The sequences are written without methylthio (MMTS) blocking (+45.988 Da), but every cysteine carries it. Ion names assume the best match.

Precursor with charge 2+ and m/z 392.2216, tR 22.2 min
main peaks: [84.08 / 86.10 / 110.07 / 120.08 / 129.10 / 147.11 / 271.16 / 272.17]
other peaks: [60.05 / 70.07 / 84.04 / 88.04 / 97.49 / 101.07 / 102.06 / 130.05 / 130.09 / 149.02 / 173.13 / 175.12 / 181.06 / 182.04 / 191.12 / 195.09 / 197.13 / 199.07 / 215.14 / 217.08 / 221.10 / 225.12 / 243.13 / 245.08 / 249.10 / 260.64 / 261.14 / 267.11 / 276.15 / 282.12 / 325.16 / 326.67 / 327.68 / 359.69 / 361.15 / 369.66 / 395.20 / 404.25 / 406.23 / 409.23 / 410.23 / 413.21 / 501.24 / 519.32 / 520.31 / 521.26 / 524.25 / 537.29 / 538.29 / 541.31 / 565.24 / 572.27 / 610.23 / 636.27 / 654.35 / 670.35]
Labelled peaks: 60.05 = immonium S, 84.04 = immonium E-H2O, 84.08 = immonium K-NH3, 86.10 = immonium L/I, 102.06 = immonium E, 110.07 = immonium H, 129.10 = y1-H2O, 130.09 = y1-NH3, 147.11 = y1, 215.14 = a2, 225.12 = b2-H2O, 243.13 = b2, 271.16 = y5²⁺, 282.12 = int(HGS), 326.67 = y6-H2O²⁺, 395.20 = int(HGSL), 404.25 = y4, 524.25 = b5, 541.31 = y5, 670.35 = y6
Peptide: LEHGSLK 0.95
Mass error: -0.0 ppm; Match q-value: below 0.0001; Source protein: UTP--glucose-1-phosphate uridylyltransferase (UGP1, P32861); Species: Saccharomyces cerevisiae; Measured neutral mass: 782.429 Da; Stretches of unproven order: G4-S5

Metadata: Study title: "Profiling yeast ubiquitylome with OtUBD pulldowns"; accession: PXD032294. Species: Saccharomyces cerevisiae. The sample: material: whole cell lysate, affinity pulldown eluate; medium: YPD; time: mid-exponential phase. The protease used was trypsin. Note that the instrument was Q Exactive.